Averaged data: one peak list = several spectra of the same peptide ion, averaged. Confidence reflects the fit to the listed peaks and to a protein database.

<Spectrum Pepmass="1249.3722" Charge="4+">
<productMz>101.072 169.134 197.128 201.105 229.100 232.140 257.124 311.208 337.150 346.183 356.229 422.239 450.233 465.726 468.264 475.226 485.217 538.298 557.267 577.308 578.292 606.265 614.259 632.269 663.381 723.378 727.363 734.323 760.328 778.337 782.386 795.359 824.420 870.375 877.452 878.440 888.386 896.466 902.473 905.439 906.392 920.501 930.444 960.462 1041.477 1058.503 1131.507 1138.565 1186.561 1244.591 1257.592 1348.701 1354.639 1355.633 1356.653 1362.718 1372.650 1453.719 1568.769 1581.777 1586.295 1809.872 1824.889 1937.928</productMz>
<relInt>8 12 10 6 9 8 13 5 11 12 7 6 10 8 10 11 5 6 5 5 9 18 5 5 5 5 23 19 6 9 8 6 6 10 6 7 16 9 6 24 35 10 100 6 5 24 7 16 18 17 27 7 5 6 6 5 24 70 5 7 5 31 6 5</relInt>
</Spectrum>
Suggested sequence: MGTTSTAQQPQIQPVQQPQIQATQQPQIQPMQPVAQQPVQMENGR - 0.99
PTMs: none | Share of listed intensity explained: 81%
Ion assignments:
- y2, 232.140
- y3, 346.183
- y4, 475.226
- y5, 606.265
- y6, 734.323
- y8, 930.444
- y8^2, 465.726
- y9, 1058.503
- y10, 1186.561
- y11, 1257.592
- y13, 1453.719
- y13^2, 727.363
- y14, 1581.777
- y16, 1809.872
- y16^2, 905.439
- y17, 1937.928
- y20^2, 1138.565
- b8, 778.337
- b9, 906.392
- b11, 1131.507
- b12, 1244.591
- b13, 1372.650
- b15, 1568.769
- b17, 1824.889
- y9-NH3, 1041.477
- y14-H2O^2, 782.386
- y17-H2O^2, 960.462
- b7-H2O, 632.269
- b8-H2O, 760.328
- b9-H2O, 888.386
- b13-H2O, 1354.639
- b13-NH3, 1355.633
- int PV-CO, 169.134
- int PV, 197.128
- int PM-CO, 201.105
- int PM, 229.100
- int QQ, 257.124
- int QPMQ, 485.217
- int PQIQA, 538.298
- int PQIQPV, 663.381
- immonium Q, 101.072
- b13-NH3+i, 1356.653

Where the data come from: Biological source: Escherichia coli. Note that fragmentation was by HCD.